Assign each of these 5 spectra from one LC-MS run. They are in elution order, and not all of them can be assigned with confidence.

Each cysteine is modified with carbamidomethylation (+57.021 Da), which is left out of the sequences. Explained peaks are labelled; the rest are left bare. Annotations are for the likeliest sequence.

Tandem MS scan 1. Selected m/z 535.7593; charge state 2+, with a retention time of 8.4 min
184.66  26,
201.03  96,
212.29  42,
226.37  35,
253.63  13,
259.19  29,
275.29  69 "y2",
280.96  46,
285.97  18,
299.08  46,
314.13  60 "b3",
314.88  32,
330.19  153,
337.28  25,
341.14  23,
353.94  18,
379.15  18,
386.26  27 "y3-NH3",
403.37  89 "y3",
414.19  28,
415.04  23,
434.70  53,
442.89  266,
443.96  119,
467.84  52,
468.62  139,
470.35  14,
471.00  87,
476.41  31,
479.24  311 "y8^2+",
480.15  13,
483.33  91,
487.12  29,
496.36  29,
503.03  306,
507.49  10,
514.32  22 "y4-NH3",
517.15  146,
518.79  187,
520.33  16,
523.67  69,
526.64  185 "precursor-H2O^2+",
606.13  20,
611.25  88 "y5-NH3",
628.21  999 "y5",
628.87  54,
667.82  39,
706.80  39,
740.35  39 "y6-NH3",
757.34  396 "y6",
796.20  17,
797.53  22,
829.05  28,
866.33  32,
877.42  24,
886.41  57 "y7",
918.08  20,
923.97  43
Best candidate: [Acetyl]-AAEEPQQQK
Conf.: 90%
Calculated monoisotopic mass: 1069.5040 Da
Error: +0.0 ppm
Taxon: Homo sapiens

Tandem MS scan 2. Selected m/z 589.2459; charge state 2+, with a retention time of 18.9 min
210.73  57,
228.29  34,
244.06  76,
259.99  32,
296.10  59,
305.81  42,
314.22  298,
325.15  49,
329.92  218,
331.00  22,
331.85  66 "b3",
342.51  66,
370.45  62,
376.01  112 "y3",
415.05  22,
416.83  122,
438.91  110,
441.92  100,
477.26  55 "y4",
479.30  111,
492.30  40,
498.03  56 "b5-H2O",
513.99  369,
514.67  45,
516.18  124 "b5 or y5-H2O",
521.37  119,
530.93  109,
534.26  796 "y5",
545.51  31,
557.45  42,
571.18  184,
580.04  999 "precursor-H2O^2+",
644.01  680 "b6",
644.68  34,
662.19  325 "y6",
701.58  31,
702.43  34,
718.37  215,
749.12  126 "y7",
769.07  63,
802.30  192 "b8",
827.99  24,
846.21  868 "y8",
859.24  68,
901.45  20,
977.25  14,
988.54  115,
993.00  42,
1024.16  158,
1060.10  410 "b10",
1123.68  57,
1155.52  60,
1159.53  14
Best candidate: DSEPSQGTEEV
Conf.: 99%
Calculated monoisotopic mass: 1176.4782 Da
Error: -0.8 ppm
Taxon: Homo sapiens

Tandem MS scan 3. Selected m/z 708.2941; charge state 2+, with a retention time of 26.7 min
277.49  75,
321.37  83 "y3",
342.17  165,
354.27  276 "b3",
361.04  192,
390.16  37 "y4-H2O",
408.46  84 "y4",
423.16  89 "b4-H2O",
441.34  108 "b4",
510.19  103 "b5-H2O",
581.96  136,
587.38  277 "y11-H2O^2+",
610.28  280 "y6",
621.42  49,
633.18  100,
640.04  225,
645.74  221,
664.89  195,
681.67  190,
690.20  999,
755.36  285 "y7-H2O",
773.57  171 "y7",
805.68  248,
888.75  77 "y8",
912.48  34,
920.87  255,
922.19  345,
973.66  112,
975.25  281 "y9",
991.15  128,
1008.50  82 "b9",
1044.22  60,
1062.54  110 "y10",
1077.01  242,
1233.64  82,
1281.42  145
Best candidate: [Gln->pyro-Glu]-QIESSDYDSSSSK
Conf.: 99%
Calculated monoisotopic mass: 1414.5736 Da
Error: +0.0 ppm
Taxon: Homo sapiens

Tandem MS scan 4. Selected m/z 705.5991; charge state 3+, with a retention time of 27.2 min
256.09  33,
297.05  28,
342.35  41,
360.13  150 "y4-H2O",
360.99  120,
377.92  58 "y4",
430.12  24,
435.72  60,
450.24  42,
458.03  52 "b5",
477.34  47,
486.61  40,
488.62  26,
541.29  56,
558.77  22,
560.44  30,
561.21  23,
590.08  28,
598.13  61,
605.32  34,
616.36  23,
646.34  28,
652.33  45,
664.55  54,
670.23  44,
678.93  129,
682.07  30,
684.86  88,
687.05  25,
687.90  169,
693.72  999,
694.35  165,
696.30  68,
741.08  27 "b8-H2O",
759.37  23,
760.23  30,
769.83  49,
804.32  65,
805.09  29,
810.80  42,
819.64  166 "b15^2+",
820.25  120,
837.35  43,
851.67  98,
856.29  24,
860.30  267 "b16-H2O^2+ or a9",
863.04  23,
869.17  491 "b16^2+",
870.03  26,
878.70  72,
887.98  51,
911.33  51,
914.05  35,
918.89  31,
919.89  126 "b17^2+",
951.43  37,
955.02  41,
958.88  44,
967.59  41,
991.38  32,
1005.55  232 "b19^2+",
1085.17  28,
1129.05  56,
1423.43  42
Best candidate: SGPTDDGEEEM[Oxidation]EEDTVTNGS
Conf.: 90%
Calculated monoisotopic mass: 2113.7753 Da
Error: +0.1 ppm
Taxon: Homo sapiens

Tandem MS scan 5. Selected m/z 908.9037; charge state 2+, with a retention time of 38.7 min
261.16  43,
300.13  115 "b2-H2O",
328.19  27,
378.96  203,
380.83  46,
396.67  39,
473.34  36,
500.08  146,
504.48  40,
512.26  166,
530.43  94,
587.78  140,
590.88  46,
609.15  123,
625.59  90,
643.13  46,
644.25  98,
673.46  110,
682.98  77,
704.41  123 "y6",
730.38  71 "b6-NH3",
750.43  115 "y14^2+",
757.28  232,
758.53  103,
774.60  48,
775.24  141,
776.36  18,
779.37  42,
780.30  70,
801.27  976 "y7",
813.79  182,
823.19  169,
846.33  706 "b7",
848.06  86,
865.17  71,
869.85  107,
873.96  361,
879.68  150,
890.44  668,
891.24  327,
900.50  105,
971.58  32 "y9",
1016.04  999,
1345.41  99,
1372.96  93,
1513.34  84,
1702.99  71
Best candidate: [Acetyl]-M[Oxidation]QDAENVAVPEAAEER
Conf.: 80%
Could also be: none of these [20%]

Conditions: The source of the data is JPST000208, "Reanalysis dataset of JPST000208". The sample derives from Homo sapiens. Experimental condition: material: cultured cells; health: colorectal cancer; mixed cell lines: SW480 (non-metastatic) and SW620 (metastatic). Protein digestion was performed with trypsin. The mass spectrometer used for acquisition was LTQ Orbitrap Velos. Fragment tolerance: 0.5 m/z.